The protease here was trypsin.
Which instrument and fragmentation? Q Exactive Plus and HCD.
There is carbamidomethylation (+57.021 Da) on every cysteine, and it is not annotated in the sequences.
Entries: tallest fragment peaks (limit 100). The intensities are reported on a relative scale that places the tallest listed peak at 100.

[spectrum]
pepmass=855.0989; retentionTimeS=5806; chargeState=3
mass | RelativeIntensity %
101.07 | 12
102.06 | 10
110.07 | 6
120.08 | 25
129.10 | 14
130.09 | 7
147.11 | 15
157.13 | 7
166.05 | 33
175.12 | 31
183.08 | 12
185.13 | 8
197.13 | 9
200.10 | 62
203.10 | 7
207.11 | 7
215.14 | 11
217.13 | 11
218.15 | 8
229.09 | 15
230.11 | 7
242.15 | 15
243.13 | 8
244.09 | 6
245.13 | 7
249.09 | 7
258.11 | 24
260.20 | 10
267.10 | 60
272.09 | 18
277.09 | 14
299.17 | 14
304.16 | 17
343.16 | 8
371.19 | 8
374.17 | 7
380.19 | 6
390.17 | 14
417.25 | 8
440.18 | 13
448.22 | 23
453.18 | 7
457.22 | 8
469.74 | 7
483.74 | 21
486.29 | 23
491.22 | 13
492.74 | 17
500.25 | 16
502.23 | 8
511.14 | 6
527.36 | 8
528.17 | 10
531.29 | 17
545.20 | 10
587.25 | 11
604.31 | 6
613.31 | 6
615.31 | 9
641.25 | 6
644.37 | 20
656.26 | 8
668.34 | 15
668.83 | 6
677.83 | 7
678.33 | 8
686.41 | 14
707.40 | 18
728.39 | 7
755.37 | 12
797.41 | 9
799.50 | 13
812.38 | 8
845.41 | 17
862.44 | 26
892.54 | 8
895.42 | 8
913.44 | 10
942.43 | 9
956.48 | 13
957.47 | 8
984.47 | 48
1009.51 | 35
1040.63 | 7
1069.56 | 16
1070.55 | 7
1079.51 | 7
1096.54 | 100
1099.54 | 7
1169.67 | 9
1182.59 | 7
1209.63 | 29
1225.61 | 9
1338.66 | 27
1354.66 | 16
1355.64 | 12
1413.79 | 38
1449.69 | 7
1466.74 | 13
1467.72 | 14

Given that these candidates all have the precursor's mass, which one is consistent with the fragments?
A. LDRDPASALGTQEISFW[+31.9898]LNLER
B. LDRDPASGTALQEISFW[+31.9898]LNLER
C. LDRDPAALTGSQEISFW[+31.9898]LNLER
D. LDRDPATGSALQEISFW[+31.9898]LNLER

B fits best. Matched b and y ions: 19 for A, 24 for B, 18 for C and 22 for D.

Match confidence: 0.90
What each peak is: 101.07: imm Q, 102.06: imm E, 120.08: imm F, 157.13: int(AL-CO), 175.12: y_1, 185.13: int(AL), 215.14: int(EI-CO), 230.11: int(GTA), 242.15: int(LQ), 243.13: int(EI), 258.11: int(QE), 304.16: y_2, 371.19: int(LQE), 417.25: y_3, 448.22: b_9-H2O++, 453.18: int(SFW[+31.9898]), 457.22: b_9++, 483.74: b_10-H2O++, 492.74: b_10++, 500.25: b_4, 531.29: y_4, 604.31: b_12-H2O++, 613.31: b_12++, 644.37: y_5, 668.34: b_6, 668.83: b_13-H2O++, 677.83: b_13++, 678.33: b_13++ iso1, 755.37: b_7, 812.38: b_8, 845.41: y_6-NH3, 862.44: y_6, 895.42: b_9-H2O, 913.44: b_9, 956.48: a_10, 984.47: b_10, 1009.51: y_7, 1079.51: y_8-NH3, 1096.54: y_8, 1209.63: y_9, 1225.61: b_12, 1338.66: y_10, 1354.66: b_13, 1449.69: y_11-NH3, 1466.74: y_11, 1467.72: b_14